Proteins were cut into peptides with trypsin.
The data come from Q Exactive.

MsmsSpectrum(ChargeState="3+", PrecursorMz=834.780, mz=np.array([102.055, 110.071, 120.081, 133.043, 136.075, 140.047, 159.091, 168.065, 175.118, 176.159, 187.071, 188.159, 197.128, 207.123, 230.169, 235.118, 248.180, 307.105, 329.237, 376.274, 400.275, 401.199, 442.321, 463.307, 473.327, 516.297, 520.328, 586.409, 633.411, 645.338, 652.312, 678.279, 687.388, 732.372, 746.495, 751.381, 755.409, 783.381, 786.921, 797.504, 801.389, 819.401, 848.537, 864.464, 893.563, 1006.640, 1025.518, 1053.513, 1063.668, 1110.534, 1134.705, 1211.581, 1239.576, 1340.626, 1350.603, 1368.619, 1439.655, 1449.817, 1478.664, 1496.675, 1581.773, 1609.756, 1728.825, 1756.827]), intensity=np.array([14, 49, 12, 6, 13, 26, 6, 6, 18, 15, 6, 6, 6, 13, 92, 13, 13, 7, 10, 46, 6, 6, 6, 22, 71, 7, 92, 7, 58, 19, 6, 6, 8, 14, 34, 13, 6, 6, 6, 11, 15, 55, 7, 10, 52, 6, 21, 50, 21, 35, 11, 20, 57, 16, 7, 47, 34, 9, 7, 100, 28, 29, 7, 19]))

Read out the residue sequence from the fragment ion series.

The precursor at m/z 834.780, charge 3+, has a neutral mass of 2501.318 Da.

y ions read from the C-terminal end; the starting point is water plus a proton (19.018):
y1 376.274: +357.256 = K(+229.16)
y2 463.307: +87.033 = S
y3 520.328: +57.021 = G
y4 633.411: +113.083 = L/I
y5 746.495: +113.084 = L/I
y6 893.563: +147.068 = F
y7 1006.640: +113.077 = L/I
y8 1063.668: +57.028 = G
y9 1134.705: +71.037 = A
y ion 1449.817: +315.112 = a mass that would fit E + W
Last y -> MH+ (whole peptide): 1052.51 = a gap (residues unknown)

Take a proton (1.007) as the start and read the b series from the N-terminus:
b ion 516.297: +515.290 = a gap (residues unknown)
b ion 645.338: +129.041 = E
b ion 732.372: +87.034 = S
b ion 819.401: +87.029 = S
b ion 1053.513: +234.112 = a mass that would fit A + Y, or F + S, or H + P
b ion 1110.534: +57.021 = G
b ion 1239.576: +129.042 = E
b ion 1368.619: +129.043 = E
b ion 1439.655: +71.036 = A
b ion 1496.675: +57.020 = G
b ion 1609.756: +113.081 = L/I
b ion 1756.827: +147.071 = F

These singly charged ions give only part of the sequence: {515.290}ESS{234.112}GEEAGLFLLGSK[TMT6plex]. L stands for leucine or isoleucine, which have the same mass.

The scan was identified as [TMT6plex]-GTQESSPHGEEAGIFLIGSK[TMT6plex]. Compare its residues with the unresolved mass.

515.290 = [TMT6plex]-GTQ (calculated 515.291)
234.112 = PH (calculated 234.112)
The whole peptide comes to 2501.317 Da, against 2501.318 measured.

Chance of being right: 99%
Ions assigned: 102.055 imm E | 110.071 imm H | 120.081 imm F | 187.071 int GE | 207.123 int PH-CO | 230.169 intact tag | 235.118 int PH | 376.274 y1+ | 463.307 y2+ | 516.297 b3+ | 520.328 y3+ | 633.411 y4+ | 645.338 b4+ | 732.372 b5+ | 746.495 y5+ | 801.389 b6-H2O+ | 819.401 b6+ | 893.563 y6+ | 1006.640 y7+ | 1025.518 a8+ | 1053.513 b8+ | 1063.668 y8+ | 1110.534 b9+ | 1134.705 y9+ | 1211.581 a10+ | 1239.576 b10+ | 1340.626 a11+ | 1350.603 b11-H2O+ | 1368.619 b11+ | 1439.655 b12+ | 1449.817 y12+ | 1478.664 b13-H2O+ | 1496.675 b13+ | 1581.773 a14+ | 1609.756 b14+ | 1728.825 a15+ | 1756.827 b15+